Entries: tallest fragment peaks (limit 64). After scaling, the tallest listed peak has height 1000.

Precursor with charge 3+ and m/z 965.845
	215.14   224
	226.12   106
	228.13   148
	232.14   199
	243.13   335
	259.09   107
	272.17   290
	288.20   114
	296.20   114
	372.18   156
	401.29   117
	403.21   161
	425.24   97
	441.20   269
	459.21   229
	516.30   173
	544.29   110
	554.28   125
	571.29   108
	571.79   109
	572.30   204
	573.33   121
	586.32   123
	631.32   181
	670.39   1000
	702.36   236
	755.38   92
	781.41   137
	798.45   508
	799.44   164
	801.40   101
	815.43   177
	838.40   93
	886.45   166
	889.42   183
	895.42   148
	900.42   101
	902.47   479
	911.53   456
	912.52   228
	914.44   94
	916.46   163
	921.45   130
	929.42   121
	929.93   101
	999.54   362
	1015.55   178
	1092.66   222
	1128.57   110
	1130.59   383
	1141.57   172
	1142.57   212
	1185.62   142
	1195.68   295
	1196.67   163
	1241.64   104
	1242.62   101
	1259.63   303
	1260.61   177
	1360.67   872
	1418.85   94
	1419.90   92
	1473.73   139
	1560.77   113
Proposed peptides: {"VADKTGSINISVWDDVGNLIQPGDIIR": "good, 90%"}
Modified residues: none; Molecular formula: C127H207N35O42; Calculated monoisotopic mass: 2894.5138 Da; Bonds covered: 12 of 26; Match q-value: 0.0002; Protein match: SOSS complex subunit B1 (NABP2, Q9BQ15); Residues: 43-69; Organism: Homo sapiens; Observed mass: 2894.513 Da; Residues the ladder does not order: V1-K4, T5-G6, S7-N9, S11-D15, G17-L19, G23-D24, I26-R27
Identified fragments: 670.39 [y6] | 798.45 [y7] | 911.53 [y8] | 999.54 [b10] | 1195.68 [y11] | 572.30 [b6] | 886.45 [b9] | 781.41 [y7-17] | 573.33 [y5] | 401.29 [y3] | 288.20 [y2] | 1241.64 [y23^2] | 801.40 [b15^2] | 755.38 [b8-17]

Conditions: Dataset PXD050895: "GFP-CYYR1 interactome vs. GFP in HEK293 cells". Biological source: Homo sapiens. Sample conditions: strain: HEK293; material: cell lysate; extract: GFP-Trap affinity pull-down. Peptides were produced with trypsin as the protease. Acquisition details: instrument Q Exactive HF-X, fragmentation HCD.